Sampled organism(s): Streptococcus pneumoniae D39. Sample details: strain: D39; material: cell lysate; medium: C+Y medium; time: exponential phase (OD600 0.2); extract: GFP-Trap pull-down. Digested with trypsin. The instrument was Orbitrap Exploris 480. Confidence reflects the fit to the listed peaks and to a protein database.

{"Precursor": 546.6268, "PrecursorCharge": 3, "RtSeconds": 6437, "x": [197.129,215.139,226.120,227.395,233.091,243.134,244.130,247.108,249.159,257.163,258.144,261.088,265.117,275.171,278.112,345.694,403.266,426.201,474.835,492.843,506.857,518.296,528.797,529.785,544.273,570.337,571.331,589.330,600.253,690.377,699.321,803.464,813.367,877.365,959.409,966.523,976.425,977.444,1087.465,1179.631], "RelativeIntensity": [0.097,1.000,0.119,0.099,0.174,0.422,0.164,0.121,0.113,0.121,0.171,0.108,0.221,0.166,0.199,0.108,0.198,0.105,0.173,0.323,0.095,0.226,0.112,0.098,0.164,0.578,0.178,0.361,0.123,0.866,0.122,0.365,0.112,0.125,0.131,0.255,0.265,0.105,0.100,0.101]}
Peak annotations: b5-NH3 (426.201); y5 (570.337); y10-H2O^2 (589.330)
Best hit: QVSAGVYSYLPLANR, tentative
Observed mass: 1636.859 Da